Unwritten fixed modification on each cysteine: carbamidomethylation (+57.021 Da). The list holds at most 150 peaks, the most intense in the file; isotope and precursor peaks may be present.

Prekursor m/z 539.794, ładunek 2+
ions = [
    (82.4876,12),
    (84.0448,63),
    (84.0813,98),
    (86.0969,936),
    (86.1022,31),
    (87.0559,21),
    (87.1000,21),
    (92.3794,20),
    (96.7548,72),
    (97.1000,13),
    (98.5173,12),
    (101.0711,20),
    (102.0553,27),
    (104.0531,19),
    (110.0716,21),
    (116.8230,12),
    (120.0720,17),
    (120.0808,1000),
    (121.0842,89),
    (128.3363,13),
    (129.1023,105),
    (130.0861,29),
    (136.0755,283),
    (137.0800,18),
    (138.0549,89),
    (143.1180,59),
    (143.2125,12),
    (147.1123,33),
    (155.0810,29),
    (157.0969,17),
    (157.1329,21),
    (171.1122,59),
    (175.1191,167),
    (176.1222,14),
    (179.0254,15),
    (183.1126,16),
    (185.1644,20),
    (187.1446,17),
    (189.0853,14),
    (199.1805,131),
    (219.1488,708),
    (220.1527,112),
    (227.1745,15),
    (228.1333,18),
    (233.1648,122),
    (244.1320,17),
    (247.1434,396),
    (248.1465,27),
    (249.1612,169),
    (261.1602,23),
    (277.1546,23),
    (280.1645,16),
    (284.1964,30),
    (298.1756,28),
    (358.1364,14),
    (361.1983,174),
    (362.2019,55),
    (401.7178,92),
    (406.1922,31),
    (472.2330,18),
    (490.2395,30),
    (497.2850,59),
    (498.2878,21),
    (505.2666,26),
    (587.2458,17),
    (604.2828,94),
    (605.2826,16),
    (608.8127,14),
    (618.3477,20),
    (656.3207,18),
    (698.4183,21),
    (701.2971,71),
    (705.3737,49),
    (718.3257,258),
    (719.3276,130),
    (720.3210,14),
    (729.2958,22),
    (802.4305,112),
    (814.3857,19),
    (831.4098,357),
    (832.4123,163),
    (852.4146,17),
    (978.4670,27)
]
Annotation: 84.0813 Imm-K-NH3, 86.0969 Imm-L/I, 87.1000 Imm-L/I M+1, 129.1023 y1-H2O, 130.0861 y1-NH3, 136.0755 Imm-Y, 137.0800 Imm-Y M+1, 147.1123 y1, 244.1320 y2-H2O, 249.1612 a2, 277.1546 b2, 280.1645 internal LPS-H2O, 298.1756 internal LPS, 401.7178 y8^2, 406.1922 y4, 505.2666 y5, 618.3477 y6, 705.3737 y7, 802.4305 y8
Match: YLPSLVSGDK (99%)
Calculated mass: 1077.5706 Da
Matched intensity: 29%
Bond coverage: 6 of 9
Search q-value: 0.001
Protein: Very long-chain specific acyl-CoA dehydrogenase, mitochondrial (TRIADDRAFT_20833, B3RN56)

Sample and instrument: Derived from Trichoplax sp. H2. Conditions of this sample: material: whole animals. The peptides come from proteins digested with trypsin. Note that the data were acquired on Q Exactive with HCD fragmentation.